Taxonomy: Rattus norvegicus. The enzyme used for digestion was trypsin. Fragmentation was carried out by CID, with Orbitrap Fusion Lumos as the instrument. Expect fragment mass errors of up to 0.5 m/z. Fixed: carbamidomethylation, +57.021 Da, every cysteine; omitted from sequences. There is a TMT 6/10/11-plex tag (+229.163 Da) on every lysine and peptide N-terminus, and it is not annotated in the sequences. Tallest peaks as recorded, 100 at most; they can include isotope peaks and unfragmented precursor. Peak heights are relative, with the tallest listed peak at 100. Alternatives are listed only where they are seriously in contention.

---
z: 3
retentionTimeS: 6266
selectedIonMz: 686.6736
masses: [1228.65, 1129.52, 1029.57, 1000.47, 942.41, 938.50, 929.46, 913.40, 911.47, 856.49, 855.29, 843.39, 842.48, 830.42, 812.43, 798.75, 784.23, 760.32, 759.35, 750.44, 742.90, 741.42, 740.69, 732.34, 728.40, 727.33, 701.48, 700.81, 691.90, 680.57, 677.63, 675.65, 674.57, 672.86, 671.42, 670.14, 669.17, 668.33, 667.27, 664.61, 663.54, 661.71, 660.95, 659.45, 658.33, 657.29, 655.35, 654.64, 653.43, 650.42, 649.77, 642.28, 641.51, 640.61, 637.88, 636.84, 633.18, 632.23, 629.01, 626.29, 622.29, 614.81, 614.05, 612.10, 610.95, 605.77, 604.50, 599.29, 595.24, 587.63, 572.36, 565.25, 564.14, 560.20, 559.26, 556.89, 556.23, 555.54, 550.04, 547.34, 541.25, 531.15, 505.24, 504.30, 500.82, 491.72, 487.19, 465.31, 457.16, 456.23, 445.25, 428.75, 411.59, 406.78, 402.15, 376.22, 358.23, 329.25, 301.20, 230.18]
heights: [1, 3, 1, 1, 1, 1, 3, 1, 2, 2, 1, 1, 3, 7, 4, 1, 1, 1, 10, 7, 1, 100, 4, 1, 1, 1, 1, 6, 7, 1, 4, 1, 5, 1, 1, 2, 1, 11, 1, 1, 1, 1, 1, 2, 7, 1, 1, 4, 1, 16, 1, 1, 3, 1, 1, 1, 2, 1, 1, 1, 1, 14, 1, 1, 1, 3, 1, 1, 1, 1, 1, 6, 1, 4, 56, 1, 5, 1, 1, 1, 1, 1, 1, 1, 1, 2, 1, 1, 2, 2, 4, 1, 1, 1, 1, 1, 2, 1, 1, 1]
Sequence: QSPGPCGSEVATVPETGR, 0.99
Modifications: only the fixed ones
Monoisotopic mass: 2057.0051 Da
Precursor error: -3.0 ppm
Intensity explained: 74%
Cleavages seen: 6 of 17
Stretches of unproven order: Q1-S2, P3-E9, P14-R18
Interpreted peaks:
b2: 445.25
b9-H2O(2+): 556.23
y5: 559.26
y5 M+1: 560.20
b9(2+): 565.25
b10-H2O(2+): 605.77
b10(2+): 614.81
b11-H2O(2+): 641.51
b11(2+): 650.42
y6: 658.33
y6 M+1: 659.45
a5: 668.33
b12-H2O(2+): 691.90
b12(2+): 700.81
b13-H2O(2+): 741.42
y7: 759.35
y7 M+1: 760.32
y8-H2O: 812.43
y8: 830.42
y9-H2O: 911.47
y9: 929.46
b9: 1129.52